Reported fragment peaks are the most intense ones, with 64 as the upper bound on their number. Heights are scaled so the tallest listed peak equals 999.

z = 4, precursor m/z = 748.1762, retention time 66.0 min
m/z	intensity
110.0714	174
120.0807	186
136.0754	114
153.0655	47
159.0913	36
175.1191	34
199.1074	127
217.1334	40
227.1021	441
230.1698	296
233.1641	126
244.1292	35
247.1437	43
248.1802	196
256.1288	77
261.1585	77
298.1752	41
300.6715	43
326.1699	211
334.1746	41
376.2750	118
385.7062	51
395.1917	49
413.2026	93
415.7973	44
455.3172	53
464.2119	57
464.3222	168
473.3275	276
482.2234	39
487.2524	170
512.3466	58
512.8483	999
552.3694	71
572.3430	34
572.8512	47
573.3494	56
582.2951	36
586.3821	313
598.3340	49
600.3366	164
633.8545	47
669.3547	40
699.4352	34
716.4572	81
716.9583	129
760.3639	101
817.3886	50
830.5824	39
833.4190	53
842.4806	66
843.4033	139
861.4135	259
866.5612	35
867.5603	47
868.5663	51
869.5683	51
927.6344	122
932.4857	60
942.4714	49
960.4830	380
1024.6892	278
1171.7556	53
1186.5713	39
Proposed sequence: [+229.1629]-PC[+57.0215]IC[+57.0215]TVPEVSSVFIFPPK[+229.1629]PK[+229.1629] 0.99
Mods: a TMT 6/10/11-plex tag on the N-terminus, carbamidomethylation on C2, carbamidomethylation on C4, a TMT 6/10/11-plex tag on K18 and a TMT 6/10/11-plex tag on K20
Mass error: -1.1 ppm
Measured neutral mass: 2988.676 Da
Marked peaks: {"imm. F": 120.0807, "PE-CO internal": 199.1074, "PE internal": 227.1021, "cleaved tag": 230.1698, "FI-CO internal": 233.1641, "VF internal": 247.1437, "FI internal": 261.1585, "TVP internal": 298.1752, "VPE internal": 326.1699, "SVF internal": 334.1746, "y1": 376.2750, "PEVS internal": 413.2026, "y3++": 415.7973, "y2-H2O": 455.3172, "y4++": 464.3222, "y2": 473.3275, "b2": 487.2524, "y5++": 512.8483, "PPK[+229.1629] internal": 552.3694, "a3": 572.3430, "y6++": 586.3821, "b3": 600.3366, "FPPK[+229.1629] internal": 699.4352, "y8++": 716.4572, "y8++ isotope": 716.9583, "b4": 760.3639, "y3": 830.5824, "a5": 833.4190, "b5-H2O": 843.4033, "b5": 861.4135, "y4": 927.6344, "a6": 932.4857, "b6-H2O": 942.4714, "b6": 960.4830, "y5": 1024.6892, "y6": 1171.7556, "b8": 1186.5713}

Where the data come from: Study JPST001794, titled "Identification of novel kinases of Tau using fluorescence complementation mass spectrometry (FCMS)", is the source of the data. The sample material stems from Homo sapiens. Sample details: treatment: in vitro phosphorylation by ZAP70. The protease here was trypsin.